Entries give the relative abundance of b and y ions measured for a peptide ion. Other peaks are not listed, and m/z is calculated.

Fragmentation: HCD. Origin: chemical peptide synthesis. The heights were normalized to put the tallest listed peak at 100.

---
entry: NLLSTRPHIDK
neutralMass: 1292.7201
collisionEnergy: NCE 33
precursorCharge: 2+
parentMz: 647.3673
mz: [147.113, 228.134, 262.140, 341.218, 375.224, 460.259, 477.262, 533.804, 590.346, 609.336, 685.399, 866.484, 919.511, 953.516, 1032.595, 1066.600, 1147.622]
height: [29.6, 72.6, 36.5, 21.9, 9.6, 7.8, 9.8, 26.6, 17.9, 14.2, 16.0, 15.7, 31.7, 100.0, 15.6, 96.9, 9.8]
ion: ["y1+", "b2+", "y2+", "b3+", "y3+", "b8++", "y8++", "y9++", "y10++", "y5+", "b6+", "y7+", "b8+", "y8+", "b9+", "y9+", "b10+"]

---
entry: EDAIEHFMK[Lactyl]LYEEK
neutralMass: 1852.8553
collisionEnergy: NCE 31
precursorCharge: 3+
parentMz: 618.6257
mz: [147.113, 245.077, 276.155, 284.634, 316.114, 341.176, 348.153, 405.198, 429.198, 441.234, 487.208, 568.261, 580.289, 643.808, 648.818, 681.345, 695.299, 713.340, 725.340, 769.882, 805.400, 842.368, 862.914, 881.461, 973.408, 1012.502, 1159.570, 1296.629, 1425.672, 1449.672, 1578.714]
height: [47.4, 15.6, 58.0, 13.4, 15.3, 2.7, 1.1, 30.4, 0.4, 4.4, 1.1, 100.0, 2.8, 1.5, 43.4, 95.1, 4.4, 20.5, 1.0, 18.1, 25.5, 1.8, 16.1, 32.8, 24.3, 20.3, 38.2, 1.1, 2.1, 1.6, 1.1]
ion: ["y1+", "b2+", "y2+", "y4++", "b3+", "y5++", "b6++", "y3+", "b4+", "y6++", "b8++", "y4+", "y8++", "b10++", "y9++", "y5+", "b6+", "y10++", "b11++", "y11++", "y12++", "b7+", "y13++", "y6+", "b8+", "y7+", "y8+", "y9+", "y10+", "b11+", "b12+"]

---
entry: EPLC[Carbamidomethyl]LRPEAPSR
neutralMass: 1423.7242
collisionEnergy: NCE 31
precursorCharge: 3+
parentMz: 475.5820
mz: [175.119, 180.106, 215.624, 227.103, 262.151, 328.672, 359.204, 385.205, 406.722, 433.731, 463.264, 543.280, 582.298, 599.822, 648.348, 656.336, 769.403]
height: [12.8, 4.0, 0.5, 3.0, 3.8, 6.6, 10.6, 1.4, 50.6, 0.2, 75.1, 100.0, 1.6, 56.7, 3.5, 29.7, 2.1]
ion: ["y1+", "y3++", "y4++", "b2+", "y2+", "y6++", "y3+", "b6++", "y7++", "b7++", "y8++", "y9++", "b10++", "y10++", "y11++", "y6+", "b6+"]

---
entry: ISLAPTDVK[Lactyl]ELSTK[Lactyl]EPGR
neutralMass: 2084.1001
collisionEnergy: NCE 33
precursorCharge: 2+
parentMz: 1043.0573
mz: [175.119, 201.123, 232.140, 314.207, 329.193, 385.245, 458.236, 583.345, 658.352, 698.372, 759.400, 797.440, 846.432, 850.939, 886.457, 959.516, 997.556, 1088.558, 1288.674, 1326.715, 1387.743, 1502.770, 1603.817, 1700.870, 1771.907]
height: [11.9, 27.0, 2.6, 22.6, 81.6, 11.3, 21.2, 2.0, 15.1, 1.7, 24.9, 3.0, 61.7, 17.5, 5.7, 43.4, 2.1, 63.8, 75.4, 1.9, 31.5, 21.8, 14.1, 100.0, 8.1]
ion: ["y1+", "b2+", "y2+", "b3+", "y3+", "b4+", "y4+", "b6+", "y5+", "b7+", "y6+", "b8+", "y7+", "y14++", "y15++", "y8+", "b9+", "y9+", "y10+", "b12+", "y11+", "y12+", "y13+", "y14+", "y15+"]

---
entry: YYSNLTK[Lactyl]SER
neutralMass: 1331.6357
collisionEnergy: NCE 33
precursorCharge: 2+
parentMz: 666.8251
mz: [175.119, 304.162, 327.134, 346.682, 391.194, 414.166, 528.209, 591.310, 641.293, 692.357, 805.441, 919.484, 942.457, 1006.516, 1169.580]
height: [12.7, 2.9, 12.0, 0.7, 10.9, 3.1, 0.6, 14.3, 1.8, 41.1, 16.3, 21.2, 0.9, 100.0, 14.7]
ion: ["y1+", "y2+", "b2+", "y5++", "y3+", "b3+", "b4+", "y4+", "b5+", "y5+", "y6+", "y7+", "b7+", "y8+", "y9+"]

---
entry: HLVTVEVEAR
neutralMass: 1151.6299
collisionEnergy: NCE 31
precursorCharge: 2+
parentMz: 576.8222
mz: [175.119, 246.156, 251.150, 350.219, 375.199, 451.266, 451.751, 454.248, 474.267, 550.335, 603.310, 679.377, 702.378, 778.446, 803.426, 902.494, 907.488, 1015.578]
height: [19.2, 22.8, 96.6, 16.6, 3.5, 0.5, 0.6, 0.5, 3.4, 2.8, 12.8, 1.3, 8.3, 1.3, 40.9, 100.0, 2.1, 28.0]
ion: ["y1+", "y2+", "b2+", "b3+", "y3+", "b4+", "y8++", "b8++", "y4+", "b5+", "y5+", "b6+", "y6+", "b7+", "y7+", "y8+", "b8+", "y9+"]

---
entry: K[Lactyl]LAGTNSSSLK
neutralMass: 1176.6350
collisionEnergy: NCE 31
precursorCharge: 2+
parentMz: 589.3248
mz: [147.113, 260.197, 261.150, 314.207, 318.172, 329.182, 347.229, 385.245, 397.206, 442.266, 521.293, 635.336, 736.384, 793.405, 864.442, 977.526, 1031.537]
height: [100.0, 14.2, 12.5, 38.5, 1.0, 8.2, 22.6, 22.0, 2.9, 13.6, 6.7, 4.1, 4.3, 40.9, 79.7, 9.5, 23.1]
ion: ["y1+", "y2+", "y5++", "b2+", "y6++", "b6++", "y3+", "b3+", "y8++", "b4+", "y5+", "y6+", "y7+", "y8+", "y9+", "y10+", "b10+"]

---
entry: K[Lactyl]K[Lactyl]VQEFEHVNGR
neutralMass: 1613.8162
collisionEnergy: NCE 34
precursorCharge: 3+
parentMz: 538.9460
mz: [175.119, 201.123, 232.140, 291.659, 314.687, 346.183, 356.180, 379.208, 401.239, 429.714, 445.252, 494.236, 500.308, 558.265, 582.311, 585.793, 607.799, 628.366, 707.857, 711.353, 757.409, 858.422, 904.477, 987.464, 1033.520, 1115.523, 1214.591]
height: [21.5, 6.9, 14.1, 53.5, 2.2, 62.2, 9.5, 8.7, 53.3, 22.7, 81.2, 13.6, 34.0, 27.5, 100.0, 6.6, 87.7, 10.4, 27.4, 53.4, 19.4, 54.4, 4.8, 67.0, 8.2, 27.1, 5.1]
ion: ["y1+", "b2++", "y2+", "y5++", "b4++", "y3+", "y6++", "b5++", "b2+", "y7++", "y4+", "y8++", "b3+", "y9++", "y5+", "b8++", "y10++", "b4+", "y11++", "y6+", "b5+", "y7+", "b6+", "y8+", "b7+", "y9+", "y10+"]